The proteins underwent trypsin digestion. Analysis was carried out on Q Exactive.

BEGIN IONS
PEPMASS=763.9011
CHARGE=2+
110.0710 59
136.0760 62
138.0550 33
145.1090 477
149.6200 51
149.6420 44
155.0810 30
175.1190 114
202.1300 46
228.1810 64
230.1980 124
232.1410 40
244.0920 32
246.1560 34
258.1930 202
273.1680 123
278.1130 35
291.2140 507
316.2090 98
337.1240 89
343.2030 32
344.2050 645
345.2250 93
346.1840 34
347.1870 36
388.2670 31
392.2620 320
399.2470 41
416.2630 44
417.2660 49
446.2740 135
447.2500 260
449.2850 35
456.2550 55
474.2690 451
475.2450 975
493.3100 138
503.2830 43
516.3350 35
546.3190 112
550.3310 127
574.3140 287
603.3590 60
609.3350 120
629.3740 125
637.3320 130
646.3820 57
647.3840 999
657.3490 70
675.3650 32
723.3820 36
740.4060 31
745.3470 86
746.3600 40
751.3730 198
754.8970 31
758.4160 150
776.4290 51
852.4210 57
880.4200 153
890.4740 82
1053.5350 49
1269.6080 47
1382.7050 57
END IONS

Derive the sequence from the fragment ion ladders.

The 2+ precursor ion, m/z 763.9011, has neutral mass 1525.788 Da.

y ladder as read from the C-terminus, with water plus a proton (19.018) as the base:
y1 291.2140: +272.1962 = K(+144.10)
y2 392.2620: +101.0480 = T
y3 493.3100: +101.0480 = T
y4 550.3310: +57.0210 = G
y5 647.3840: +97.0530 = P
y6 776.4290: +129.0450 = E
y7 890.4740: +114.0450 = N
y8 1053.5350: +163.0610 = Y
y10 1269.6080: +216.0730 = a gap, perhaps D + T, or E + S
Beyond the last y ion, up to the whole peptide (MH+): 257.19 = L/I with the terminal +144.10

Series: b; read from: N-terminus; start: a proton (1.007):
b1 258.1930: +257.1857 = L/I with the terminal +144.10
b2 345.2250: +87.0320 = S
b3 474.2690: +129.0440 = E
b4 637.3320: +163.0630 = Y
b5 751.3730: +114.0410 = N
b6 880.4200: +129.0470 = E

The matching sequence is (itraq4)-LSEYNEPGTTK(itraq4), which has a calculated mass of 1525.787 Da. The masses do not tell L from I, so that choice is not read from the ladders.

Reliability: 0.99
Ions assigned: y1 at 291.2140, y2 at 392.2620, y3 at 493.3100, y4 at 550.3310, y5 at 647.3840, y6 at 776.4290, y7 at 890.4740, y8 at 1053.5350, y10 at 1269.6080, b1 at 258.1930, b2 at 345.2250, b3 at 474.2690, b4 at 637.3320, b5 at 751.3730, b6 at 880.4200, y5-H2O at 629.3740, y6-H2O at 758.4160, b3-H2O at 456.2550, a1 at 230.1980, a3 at 446.2740, a4 at 609.3350, a5 at 723.3820, a6 at 852.4210, precursor-H2O^2 at 754.8970, int PG at 155.0810, int NE at 244.0920, int YN at 278.1130, imm(Y) at 136.0760, intact tag at 145.1090